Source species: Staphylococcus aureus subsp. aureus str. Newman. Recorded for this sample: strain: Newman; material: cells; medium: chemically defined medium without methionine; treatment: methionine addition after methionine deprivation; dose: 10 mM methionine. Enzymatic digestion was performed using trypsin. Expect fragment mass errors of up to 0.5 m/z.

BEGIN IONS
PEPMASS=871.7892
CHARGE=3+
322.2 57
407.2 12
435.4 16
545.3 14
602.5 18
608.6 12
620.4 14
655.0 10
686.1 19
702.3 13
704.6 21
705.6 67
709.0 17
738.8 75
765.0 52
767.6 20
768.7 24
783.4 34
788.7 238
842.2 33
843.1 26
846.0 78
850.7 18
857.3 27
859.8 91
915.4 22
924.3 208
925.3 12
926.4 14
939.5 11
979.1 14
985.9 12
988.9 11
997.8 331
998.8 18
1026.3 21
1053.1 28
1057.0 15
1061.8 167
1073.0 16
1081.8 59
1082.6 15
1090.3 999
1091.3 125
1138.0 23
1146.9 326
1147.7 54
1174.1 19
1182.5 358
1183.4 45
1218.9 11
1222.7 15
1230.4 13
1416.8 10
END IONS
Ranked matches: {"SYALGQFEELNENNK(+8)YPGLGLIK(+8)": 0.50, "SYAIGQFEELNENNK(+8)YPGLGLIK(+8)": 0.50}
Labelled peaks, taking the likeliest candidate: b3 at 322.2, y7 at 705.6, y13 2+ at 738.8, y20 3+ at 765.0, b7 at 767.6, y21 3+ at 788.7, y15 2+ at 859.8, y16 2+ at 924.3, y17 2+ at 997.8, y18 2+ at 1061.8, y19 2+ at 1090.3, y20 2+ at 1146.9, y21 2+ at 1182.5